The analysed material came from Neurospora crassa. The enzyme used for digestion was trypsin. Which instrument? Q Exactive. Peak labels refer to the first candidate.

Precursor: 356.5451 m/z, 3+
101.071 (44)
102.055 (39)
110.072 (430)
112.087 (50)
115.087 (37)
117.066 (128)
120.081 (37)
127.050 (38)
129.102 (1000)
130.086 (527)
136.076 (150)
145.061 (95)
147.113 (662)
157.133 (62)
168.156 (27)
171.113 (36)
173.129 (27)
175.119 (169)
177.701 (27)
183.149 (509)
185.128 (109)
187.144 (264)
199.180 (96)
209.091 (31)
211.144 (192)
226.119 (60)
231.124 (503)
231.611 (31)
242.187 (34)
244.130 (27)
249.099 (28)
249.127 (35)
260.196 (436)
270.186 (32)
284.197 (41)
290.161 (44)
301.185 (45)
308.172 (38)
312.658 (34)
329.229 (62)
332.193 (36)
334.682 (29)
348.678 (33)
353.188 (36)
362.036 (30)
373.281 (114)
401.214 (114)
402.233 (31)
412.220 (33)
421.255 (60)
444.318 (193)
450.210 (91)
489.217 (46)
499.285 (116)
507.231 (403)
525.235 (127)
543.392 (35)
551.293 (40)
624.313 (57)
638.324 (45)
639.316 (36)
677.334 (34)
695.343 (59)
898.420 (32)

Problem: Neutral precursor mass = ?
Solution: Evaluating 3 × (m/z − 1.00728) gives 1066.613 Da.

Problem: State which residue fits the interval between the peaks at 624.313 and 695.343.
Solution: Between the peaks lies a gap of 71.030, matching alanine (A), for which the residue mass is 71.037.

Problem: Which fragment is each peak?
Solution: 110.072 [imm. H], 117.066 [a2], 127.050 [b2-H2O], 129.102 [y1-H2O], 130.086 [y1-NH3], 145.061 [b2], 147.113 [y1], 157.133 [int. AI-CO], 171.113 [int. VA], 185.128 [int. AI], 187.144 [y3++], 242.187 [y2-H2O], 244.130 [int. DK], 260.196 [y2], 270.186 [y7+++], 284.197 [int. VAI], 308.172 [int. HVA], 312.658 [b6++], 373.281 [y3], 421.255 [int. HVAI], 444.318 [y4], 507.231 [b5-H2O], 525.235 [b5], 543.392 [y5], 624.313 [b6], 677.334 [b7-H2O], 695.343 [b7]

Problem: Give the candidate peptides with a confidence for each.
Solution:
#1 GSDKHVAIIK (confidence 0.99)